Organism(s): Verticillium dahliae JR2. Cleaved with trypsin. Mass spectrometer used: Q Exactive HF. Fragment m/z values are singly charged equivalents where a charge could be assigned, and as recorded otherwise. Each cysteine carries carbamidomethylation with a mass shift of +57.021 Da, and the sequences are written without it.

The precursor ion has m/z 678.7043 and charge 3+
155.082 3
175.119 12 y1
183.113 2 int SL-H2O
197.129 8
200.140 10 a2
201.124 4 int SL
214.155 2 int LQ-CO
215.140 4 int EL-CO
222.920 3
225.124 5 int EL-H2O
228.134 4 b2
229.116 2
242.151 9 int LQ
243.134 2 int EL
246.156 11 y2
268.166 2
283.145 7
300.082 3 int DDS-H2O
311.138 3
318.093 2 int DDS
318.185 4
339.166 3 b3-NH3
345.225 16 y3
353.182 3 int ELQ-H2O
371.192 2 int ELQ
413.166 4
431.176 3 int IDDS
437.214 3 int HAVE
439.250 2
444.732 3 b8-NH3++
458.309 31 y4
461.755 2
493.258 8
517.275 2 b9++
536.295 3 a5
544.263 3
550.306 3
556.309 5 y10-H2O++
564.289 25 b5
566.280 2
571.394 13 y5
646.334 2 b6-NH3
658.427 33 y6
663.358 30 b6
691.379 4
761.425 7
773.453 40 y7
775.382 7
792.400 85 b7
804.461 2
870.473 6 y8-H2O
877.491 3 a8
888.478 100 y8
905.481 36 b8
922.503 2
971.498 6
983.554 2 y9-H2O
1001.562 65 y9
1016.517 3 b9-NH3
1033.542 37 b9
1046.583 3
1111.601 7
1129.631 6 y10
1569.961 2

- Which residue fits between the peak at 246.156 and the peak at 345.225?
  It works out to 99.069, which fits valine (V) (residue mass 99.068).

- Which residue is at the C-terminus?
  Arginine, i.e. R.

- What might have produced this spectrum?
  {"NLQHAVELQIDDSLLVAR": "99%"}

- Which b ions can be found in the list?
  b2, b5, b6, b7, b8 and b9.

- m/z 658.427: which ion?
  The signal at m/z 658.427 corresponds to y6, namely the last 6 residues (SLLVAR), charge 1+.

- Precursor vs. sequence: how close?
  With a calculated m/z of 678.7041, the error comes to +0.3 ppm.